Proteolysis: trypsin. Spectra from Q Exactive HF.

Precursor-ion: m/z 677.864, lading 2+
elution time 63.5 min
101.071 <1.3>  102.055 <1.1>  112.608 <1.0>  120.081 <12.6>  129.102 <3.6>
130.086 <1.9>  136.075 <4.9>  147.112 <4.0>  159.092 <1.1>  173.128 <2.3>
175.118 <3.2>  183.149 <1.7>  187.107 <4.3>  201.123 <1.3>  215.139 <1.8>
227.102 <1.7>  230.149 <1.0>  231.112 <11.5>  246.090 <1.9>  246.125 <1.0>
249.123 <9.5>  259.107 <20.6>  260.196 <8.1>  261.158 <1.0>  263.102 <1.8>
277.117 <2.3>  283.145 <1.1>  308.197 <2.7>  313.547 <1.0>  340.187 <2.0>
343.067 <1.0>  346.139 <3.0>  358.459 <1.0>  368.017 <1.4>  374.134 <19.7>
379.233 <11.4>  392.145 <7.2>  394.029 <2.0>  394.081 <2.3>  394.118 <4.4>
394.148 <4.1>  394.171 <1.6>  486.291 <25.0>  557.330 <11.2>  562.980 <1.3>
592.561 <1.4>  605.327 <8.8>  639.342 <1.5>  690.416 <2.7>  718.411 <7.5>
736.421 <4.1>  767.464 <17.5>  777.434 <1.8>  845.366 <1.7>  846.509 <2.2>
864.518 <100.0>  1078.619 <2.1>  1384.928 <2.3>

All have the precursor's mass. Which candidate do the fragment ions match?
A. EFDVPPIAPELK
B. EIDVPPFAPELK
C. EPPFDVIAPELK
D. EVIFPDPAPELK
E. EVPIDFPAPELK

(A)
Matched b and y ions by option: 9 for A, 4 for B, 5 for C, 4 for D and 4 for E.

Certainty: 0.99
Peak identities: a1 102.055 | immonium F 120.081 | y1-18 129.102 | y1-17 130.086 | y1 147.112 | int. PE 227.102 | a2 249.123 | b2-18 259.107 | y2 260.196 | int. FD 263.102 | b2 277.117 | int. PPI 308.197 | int. PEL 340.187 | b3-18 374.134 | int. PPIA 379.233 | b3 392.145 | y4 486.291 | y5 557.330 | int. PPIAPE 605.327 | y7 767.464 | y8-18 846.509 | y8 864.518 | y10 1078.619